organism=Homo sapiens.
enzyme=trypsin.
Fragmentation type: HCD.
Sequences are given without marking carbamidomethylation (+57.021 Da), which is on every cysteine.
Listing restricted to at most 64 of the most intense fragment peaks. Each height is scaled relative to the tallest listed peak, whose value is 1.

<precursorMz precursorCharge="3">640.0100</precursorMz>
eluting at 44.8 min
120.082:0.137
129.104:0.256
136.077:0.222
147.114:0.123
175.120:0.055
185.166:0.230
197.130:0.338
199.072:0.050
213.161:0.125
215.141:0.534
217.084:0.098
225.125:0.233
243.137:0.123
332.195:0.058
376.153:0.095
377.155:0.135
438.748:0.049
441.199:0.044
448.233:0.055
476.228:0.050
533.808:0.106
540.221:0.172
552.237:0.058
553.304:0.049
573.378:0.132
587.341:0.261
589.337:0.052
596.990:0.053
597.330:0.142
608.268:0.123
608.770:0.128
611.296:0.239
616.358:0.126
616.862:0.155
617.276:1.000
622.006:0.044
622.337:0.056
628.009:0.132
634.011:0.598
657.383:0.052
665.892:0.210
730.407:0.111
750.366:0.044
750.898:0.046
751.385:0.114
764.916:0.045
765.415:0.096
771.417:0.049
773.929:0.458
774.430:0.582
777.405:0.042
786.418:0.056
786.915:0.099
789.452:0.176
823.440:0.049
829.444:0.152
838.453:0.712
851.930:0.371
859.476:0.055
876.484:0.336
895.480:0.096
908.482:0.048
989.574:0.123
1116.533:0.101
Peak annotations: y1-H2O 129.104, y1 147.114, int(ES-H2O) 199.072, a2 215.141, int(ES) 217.084, b2-H2O 225.125, b2 243.137, y3 332.195, y8++ 438.748, b4-H2O 441.199, y5 573.378, y11++ 616.358, y11++ iso1 616.862, precursor-H2O+++ 634.011, y12-NH3++ 657.383, y12++ 665.892, y13++ 730.407, y14-H2O++ 764.916, y14-NH3++ 765.415, y14++ 773.929, y14++ iso1 774.430, y7 789.452, y15-H2O++ 829.444, y15++ 838.453, y8 876.484, y9 989.574
Peptide call: ELESEVNKLSSELKNAK
Assignment confidence: 0.99
Explained intensity: 52% | Order not fixed by the main ion series: E1-L2, N7-K8, S11-E12, L13-K14, N15-A16